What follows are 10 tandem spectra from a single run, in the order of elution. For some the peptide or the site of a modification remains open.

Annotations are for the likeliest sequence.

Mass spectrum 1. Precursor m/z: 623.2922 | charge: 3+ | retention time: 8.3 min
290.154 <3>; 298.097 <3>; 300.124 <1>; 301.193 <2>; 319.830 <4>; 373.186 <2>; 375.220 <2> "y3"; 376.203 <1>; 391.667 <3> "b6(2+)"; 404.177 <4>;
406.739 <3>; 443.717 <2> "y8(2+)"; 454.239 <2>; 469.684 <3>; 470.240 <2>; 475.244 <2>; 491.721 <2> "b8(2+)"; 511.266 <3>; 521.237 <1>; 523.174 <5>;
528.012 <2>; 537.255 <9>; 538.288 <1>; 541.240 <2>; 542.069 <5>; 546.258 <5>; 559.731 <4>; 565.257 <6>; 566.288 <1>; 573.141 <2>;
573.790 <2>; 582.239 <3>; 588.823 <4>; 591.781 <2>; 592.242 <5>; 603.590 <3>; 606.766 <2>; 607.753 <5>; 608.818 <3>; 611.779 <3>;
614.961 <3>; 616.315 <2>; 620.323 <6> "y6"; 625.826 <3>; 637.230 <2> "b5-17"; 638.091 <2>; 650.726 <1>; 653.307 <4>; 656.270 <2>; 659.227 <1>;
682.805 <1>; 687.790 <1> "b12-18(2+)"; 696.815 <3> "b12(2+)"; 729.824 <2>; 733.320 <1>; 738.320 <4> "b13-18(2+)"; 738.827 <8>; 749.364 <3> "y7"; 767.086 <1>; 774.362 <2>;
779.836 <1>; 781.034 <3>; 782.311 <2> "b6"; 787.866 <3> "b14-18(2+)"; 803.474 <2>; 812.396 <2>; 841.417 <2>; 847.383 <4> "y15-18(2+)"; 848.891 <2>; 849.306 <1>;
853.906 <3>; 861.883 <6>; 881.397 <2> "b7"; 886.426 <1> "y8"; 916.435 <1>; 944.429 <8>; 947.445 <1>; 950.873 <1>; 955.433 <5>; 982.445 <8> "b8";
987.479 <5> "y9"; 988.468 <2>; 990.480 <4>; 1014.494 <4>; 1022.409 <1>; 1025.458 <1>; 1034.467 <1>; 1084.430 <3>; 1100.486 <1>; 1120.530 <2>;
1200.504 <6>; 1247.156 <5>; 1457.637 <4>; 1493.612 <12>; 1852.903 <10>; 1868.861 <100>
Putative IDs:
* RSYSC[Carbamidomethyl]QVTHEGSTVEK	0.85
* anything else	0.15
Elemental formula: C76H122N24O29S
Precursor error: +0.9 ppm
Precursor neutral mass: 1866.855 Da

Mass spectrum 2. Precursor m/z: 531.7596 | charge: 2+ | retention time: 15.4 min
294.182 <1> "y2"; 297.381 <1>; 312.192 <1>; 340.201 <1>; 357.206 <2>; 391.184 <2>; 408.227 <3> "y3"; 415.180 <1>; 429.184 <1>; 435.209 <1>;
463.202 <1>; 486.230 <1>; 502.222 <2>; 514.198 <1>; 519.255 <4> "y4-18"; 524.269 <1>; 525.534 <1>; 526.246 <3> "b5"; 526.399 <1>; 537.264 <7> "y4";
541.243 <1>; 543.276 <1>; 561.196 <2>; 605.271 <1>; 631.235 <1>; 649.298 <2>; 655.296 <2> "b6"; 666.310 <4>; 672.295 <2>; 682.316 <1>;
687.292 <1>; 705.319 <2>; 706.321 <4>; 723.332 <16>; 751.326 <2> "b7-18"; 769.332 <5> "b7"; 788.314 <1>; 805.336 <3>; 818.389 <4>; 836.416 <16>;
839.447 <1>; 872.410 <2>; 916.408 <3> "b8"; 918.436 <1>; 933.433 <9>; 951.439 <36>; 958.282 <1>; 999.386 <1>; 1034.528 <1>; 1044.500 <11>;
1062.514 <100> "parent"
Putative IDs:
* DIEAPENFK	0.30
* anything else	0.70
Precursor neutral mass: 1061.505 Da

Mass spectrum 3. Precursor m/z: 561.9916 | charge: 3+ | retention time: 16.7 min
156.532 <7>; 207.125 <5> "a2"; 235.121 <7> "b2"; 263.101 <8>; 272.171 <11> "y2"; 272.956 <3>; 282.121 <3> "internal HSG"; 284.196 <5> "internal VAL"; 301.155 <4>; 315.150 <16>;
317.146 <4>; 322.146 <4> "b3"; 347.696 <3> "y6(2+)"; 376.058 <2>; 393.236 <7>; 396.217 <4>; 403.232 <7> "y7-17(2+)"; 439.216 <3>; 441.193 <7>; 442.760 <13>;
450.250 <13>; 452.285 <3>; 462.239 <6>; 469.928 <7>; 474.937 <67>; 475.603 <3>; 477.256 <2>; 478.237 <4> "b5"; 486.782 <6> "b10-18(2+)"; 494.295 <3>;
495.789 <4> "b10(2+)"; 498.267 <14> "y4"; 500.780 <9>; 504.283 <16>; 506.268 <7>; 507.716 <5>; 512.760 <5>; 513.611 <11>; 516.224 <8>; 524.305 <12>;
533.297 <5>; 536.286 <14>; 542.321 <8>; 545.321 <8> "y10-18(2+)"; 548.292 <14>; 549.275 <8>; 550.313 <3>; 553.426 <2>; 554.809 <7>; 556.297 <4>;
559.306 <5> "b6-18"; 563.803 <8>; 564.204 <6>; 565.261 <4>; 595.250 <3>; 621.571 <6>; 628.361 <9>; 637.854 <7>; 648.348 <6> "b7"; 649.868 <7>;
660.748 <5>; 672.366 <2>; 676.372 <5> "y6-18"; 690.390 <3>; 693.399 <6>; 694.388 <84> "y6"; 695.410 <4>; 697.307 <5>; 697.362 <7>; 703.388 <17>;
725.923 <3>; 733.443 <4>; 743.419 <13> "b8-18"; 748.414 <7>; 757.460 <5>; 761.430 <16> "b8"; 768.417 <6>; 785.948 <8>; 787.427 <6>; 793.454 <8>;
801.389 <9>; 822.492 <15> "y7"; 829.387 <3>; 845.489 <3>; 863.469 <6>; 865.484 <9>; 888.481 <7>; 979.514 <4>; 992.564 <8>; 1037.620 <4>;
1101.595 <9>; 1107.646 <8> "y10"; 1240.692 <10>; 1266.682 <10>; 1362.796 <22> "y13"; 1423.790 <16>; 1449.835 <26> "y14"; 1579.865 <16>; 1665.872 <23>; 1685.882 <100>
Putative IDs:
* PHSGVVALTKPVPEPR	0.99
Elemental formula: C76H126N22O21
Precursor error: +3.7 ppm
From protein: Isoform C of Fibulin-1 (FBLN1, P23142-4)
Precursor neutral mass: 1682.953 Da

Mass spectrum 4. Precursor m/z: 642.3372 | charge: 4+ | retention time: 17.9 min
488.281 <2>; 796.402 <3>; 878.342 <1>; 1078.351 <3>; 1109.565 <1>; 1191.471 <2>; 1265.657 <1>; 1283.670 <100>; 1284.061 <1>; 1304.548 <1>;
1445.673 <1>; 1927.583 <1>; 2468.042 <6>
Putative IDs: unidentified
Precursor neutral mass: 2565.320 Da

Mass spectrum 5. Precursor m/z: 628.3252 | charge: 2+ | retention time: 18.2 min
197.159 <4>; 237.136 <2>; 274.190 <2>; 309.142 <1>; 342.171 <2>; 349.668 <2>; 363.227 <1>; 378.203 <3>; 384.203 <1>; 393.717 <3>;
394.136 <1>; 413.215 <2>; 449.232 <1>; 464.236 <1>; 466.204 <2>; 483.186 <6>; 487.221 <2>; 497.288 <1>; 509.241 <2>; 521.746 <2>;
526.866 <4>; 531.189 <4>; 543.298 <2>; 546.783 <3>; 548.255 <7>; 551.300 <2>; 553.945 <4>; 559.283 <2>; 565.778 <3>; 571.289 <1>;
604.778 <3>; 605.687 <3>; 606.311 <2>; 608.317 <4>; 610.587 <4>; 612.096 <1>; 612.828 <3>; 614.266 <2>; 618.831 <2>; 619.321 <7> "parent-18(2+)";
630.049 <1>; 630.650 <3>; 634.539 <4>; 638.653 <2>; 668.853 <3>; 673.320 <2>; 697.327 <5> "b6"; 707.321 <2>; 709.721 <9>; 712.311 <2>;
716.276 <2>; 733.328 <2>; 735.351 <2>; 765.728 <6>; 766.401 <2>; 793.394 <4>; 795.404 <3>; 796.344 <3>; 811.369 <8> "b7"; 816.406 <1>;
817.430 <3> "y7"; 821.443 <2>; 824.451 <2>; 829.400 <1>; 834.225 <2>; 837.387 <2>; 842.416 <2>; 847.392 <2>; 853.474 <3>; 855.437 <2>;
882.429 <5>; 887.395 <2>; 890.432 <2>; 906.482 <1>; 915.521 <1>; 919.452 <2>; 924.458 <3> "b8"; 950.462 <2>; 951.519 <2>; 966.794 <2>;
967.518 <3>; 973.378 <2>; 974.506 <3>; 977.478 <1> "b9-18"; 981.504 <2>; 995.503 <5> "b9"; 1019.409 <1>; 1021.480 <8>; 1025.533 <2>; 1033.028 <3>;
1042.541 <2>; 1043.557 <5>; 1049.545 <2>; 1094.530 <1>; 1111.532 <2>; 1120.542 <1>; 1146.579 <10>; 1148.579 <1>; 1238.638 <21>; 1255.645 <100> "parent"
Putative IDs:
* HSTIFE[Dehydrated]NLANK	0.15
* HS[Dehydrated]TIFENLANK	0.15
* HST[Dehydrated]IFENLANK	0.05
* anything else	0.65
Precursor neutral mass: 1254.636 Da

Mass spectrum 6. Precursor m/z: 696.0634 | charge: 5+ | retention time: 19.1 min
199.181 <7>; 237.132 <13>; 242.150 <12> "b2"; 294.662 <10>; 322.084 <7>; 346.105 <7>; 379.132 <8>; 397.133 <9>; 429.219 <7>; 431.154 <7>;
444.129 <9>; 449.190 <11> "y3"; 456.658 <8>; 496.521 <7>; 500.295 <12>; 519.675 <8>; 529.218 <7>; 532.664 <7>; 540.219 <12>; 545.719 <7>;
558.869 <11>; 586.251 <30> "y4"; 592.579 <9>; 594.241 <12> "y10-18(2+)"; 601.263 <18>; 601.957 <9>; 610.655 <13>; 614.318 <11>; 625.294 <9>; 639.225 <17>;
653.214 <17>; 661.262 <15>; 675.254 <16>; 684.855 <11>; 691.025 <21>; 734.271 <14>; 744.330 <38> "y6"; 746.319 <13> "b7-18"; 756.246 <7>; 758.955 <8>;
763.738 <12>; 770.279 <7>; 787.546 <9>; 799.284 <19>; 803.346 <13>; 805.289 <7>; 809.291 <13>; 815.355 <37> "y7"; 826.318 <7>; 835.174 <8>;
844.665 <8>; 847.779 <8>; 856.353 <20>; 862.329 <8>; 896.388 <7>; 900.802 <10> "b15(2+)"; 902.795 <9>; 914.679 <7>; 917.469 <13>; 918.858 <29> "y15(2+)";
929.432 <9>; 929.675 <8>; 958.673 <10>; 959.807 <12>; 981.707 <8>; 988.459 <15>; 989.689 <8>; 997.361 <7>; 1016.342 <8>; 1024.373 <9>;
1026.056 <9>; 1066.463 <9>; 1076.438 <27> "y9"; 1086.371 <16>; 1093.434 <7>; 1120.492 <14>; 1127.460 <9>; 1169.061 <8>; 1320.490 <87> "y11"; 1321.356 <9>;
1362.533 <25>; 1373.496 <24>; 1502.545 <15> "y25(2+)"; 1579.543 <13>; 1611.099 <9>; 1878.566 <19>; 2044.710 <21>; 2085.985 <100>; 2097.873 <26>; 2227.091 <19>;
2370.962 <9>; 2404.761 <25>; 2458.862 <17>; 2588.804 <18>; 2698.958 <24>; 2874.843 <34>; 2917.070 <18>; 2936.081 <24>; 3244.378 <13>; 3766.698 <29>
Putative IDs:
* IQC[Carbamidomethyl]AAGYEQSEHNVC[Carbamidomethyl]QDIDEC[Carbamidomethyl]TAGTHNC[Carbamidomethyl]R and an iron(III) ion in place of three protons (+52.911 Da), position not fixed by the fragments	0.40
* anything else	0.60
Precursor neutral mass: 3475.281 Da

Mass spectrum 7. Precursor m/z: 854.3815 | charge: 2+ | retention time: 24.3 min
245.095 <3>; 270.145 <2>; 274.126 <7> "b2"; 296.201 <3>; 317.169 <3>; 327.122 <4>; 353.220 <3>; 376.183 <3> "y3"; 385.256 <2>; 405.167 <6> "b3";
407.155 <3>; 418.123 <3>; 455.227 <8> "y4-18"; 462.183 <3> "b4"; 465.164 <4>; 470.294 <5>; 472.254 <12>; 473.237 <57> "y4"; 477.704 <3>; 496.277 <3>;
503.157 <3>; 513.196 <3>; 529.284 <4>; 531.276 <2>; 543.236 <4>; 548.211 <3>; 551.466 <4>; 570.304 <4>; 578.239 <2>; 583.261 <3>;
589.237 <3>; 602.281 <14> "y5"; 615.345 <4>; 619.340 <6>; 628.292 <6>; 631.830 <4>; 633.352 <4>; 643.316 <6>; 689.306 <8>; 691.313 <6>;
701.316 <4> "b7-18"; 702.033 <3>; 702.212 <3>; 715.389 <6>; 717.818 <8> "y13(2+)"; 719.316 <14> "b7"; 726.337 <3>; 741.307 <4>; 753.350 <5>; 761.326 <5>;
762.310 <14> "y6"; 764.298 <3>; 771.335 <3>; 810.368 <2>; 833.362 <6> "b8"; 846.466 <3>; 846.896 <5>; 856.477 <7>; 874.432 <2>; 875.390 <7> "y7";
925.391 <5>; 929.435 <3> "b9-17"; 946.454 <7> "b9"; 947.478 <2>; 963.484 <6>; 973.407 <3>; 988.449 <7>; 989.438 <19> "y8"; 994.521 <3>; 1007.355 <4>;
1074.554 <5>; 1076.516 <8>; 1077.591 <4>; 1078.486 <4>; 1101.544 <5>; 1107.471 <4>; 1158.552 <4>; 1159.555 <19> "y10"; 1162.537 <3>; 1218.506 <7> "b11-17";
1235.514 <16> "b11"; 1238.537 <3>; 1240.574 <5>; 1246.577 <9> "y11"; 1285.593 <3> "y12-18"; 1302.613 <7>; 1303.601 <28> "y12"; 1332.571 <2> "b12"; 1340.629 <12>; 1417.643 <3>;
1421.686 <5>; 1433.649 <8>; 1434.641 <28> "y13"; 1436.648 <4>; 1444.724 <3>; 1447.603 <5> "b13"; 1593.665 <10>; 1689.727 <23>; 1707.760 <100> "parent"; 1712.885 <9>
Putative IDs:
* LC[Carbamidomethyl]MGSGLNLC[Carbamidomethyl]EPN[Deamidated]NK	0.60
* LC[Carbamidomethyl]MGSGLNLC[Carbamidomethyl]EPNN[Deamidated]K	0.40
From protein: Serotransferrin (TF, P02787)
Precursor neutral mass: 1706.748 Da

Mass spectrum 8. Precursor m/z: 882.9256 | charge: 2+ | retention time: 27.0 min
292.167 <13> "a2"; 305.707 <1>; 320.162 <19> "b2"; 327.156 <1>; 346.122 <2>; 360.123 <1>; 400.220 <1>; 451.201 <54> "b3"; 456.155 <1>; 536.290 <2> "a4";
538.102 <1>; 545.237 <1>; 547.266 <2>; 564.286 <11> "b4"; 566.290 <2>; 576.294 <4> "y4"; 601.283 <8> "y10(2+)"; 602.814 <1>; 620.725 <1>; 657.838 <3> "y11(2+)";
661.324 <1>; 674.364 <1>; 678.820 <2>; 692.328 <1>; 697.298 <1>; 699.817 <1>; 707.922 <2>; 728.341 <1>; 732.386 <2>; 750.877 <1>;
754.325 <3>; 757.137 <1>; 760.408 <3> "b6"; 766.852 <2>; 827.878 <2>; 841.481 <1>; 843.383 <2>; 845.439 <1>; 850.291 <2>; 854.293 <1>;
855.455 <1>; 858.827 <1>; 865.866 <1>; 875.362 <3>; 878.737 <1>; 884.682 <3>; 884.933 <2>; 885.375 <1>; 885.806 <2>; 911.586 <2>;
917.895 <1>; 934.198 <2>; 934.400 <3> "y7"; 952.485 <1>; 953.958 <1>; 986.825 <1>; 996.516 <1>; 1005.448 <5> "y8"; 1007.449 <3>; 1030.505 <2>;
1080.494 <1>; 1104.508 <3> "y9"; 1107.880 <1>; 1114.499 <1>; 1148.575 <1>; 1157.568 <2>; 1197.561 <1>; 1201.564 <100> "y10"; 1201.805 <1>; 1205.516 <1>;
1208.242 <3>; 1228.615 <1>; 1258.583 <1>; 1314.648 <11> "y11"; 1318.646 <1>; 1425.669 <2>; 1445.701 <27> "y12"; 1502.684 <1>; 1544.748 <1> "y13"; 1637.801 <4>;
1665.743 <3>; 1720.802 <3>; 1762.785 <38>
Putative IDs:
* [Carbamidomethyl]-YVMLPVADQDQC[Carbamidomethyl]IR	0.85
* anything else	0.15
Elemental formula: C75H121N21O24S2
Precursor error: +1.8 ppm
From protein: Haptoglobin (HP, P00738)
Precursor neutral mass: 1763.837 Da

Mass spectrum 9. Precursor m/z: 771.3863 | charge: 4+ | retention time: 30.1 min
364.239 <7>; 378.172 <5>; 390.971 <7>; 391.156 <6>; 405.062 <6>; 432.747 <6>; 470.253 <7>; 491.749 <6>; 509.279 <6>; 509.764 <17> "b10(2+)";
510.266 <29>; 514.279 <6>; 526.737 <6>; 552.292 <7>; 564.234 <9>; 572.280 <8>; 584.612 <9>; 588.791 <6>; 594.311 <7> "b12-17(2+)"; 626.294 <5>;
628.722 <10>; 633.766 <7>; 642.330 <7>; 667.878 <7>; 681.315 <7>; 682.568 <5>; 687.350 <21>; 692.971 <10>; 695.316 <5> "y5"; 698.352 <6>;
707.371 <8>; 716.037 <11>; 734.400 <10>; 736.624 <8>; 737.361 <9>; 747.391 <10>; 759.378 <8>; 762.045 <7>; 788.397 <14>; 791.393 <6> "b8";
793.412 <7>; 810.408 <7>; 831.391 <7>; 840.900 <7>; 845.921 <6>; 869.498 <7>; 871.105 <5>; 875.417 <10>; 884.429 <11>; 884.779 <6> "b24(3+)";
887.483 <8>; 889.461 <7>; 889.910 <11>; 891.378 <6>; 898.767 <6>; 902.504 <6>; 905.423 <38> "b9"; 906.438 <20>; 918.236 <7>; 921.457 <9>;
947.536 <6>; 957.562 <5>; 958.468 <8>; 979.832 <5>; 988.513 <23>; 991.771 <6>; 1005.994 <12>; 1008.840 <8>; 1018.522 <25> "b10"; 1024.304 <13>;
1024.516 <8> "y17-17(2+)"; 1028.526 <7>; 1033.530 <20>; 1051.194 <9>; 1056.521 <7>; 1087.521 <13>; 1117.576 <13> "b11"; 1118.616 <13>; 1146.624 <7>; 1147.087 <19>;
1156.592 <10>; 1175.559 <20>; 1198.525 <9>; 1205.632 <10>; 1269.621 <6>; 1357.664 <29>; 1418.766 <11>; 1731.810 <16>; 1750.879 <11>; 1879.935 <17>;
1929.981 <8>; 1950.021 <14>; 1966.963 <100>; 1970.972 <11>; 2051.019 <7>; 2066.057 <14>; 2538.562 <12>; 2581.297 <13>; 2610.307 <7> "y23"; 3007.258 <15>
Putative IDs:
* KAC[Carbamidomethyl]IGFGGNLVSIQN[Ammonia-loss]EKEQAFLTYHM[Oxidation]K	0.15
* KAC[Carbamidomethyl]IGFGGNLVSIQ[Ammonia-loss]NEKEQAFLTYHM[Oxidation]K	0.10
* KAC[Carbamidomethyl]IGFGGNLVSIQNEKEQ[Ammonia-loss]AFLTYHM[Oxidation]K	0.10
* anything else	0.65
Precursor neutral mass: 3081.516 Da

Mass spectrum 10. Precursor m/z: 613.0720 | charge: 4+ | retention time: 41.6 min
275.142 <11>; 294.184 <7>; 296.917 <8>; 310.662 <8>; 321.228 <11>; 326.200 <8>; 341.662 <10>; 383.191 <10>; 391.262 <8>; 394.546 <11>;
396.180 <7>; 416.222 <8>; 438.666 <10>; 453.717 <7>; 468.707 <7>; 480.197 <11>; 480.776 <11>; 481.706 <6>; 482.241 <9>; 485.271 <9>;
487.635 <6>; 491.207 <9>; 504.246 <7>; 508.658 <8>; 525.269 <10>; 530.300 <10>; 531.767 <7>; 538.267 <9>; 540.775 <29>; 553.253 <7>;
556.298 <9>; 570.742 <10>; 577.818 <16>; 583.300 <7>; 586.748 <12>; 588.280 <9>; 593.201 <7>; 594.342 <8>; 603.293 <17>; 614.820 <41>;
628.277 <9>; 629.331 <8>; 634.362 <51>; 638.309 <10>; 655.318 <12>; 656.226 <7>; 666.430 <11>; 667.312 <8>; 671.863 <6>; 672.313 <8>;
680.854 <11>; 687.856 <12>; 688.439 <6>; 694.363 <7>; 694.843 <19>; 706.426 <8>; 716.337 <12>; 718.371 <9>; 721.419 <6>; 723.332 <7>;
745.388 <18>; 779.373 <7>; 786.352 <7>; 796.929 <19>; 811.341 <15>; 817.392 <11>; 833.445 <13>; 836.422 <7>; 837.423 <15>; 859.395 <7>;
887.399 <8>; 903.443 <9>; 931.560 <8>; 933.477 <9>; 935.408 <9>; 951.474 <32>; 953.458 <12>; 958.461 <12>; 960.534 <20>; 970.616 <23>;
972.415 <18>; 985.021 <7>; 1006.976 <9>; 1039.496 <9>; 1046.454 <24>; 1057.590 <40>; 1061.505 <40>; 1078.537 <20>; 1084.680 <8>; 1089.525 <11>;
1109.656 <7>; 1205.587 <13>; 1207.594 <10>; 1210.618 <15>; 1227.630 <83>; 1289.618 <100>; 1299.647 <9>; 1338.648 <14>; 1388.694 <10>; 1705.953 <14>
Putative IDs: no peptide assigned
Precursor neutral mass: 2448.259 Da

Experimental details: The material is from Homo sapiens. Proteolysis: trypsin. The mass spectrometer used for acquisition was maXis.